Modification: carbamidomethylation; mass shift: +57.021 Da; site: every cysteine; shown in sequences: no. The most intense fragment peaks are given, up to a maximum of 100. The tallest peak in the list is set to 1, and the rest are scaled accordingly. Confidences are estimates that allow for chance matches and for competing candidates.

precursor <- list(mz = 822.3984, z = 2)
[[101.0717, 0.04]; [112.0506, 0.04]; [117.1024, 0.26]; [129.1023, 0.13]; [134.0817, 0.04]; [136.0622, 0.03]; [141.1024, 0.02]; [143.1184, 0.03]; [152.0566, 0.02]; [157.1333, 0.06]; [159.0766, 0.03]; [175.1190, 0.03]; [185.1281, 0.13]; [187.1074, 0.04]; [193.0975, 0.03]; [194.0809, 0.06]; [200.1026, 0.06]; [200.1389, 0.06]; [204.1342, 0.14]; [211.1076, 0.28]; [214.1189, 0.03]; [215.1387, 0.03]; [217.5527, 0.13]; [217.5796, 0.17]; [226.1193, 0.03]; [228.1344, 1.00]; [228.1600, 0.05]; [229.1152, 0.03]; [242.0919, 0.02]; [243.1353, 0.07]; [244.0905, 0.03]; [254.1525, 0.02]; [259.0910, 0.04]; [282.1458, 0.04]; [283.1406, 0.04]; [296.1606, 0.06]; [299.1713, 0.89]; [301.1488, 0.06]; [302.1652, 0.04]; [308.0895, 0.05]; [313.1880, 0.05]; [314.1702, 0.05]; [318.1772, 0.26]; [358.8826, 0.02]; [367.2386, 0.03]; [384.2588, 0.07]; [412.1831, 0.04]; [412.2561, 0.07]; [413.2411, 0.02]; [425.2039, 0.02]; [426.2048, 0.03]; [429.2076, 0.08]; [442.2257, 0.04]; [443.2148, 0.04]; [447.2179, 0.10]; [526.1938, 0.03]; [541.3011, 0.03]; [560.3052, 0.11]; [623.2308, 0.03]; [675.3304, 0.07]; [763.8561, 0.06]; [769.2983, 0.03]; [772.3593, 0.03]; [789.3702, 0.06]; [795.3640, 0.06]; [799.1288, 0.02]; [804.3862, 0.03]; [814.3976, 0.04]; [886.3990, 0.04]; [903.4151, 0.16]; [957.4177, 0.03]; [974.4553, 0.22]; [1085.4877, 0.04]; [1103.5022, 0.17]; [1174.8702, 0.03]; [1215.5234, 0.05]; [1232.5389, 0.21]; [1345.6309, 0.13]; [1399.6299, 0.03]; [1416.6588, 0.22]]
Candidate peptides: unidentified
Observed mass: 1642.782 Da

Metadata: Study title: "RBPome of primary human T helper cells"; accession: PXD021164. This one is from Homo sapiens. Sample details: material: CD4+ T helper cells (TH0 culture); treatment: UV crosslinking; extract: oligo-dT RNA interactome capture eluate, RNase treated. Digested with trypsin. Measured on Q Exactive HF (HCD).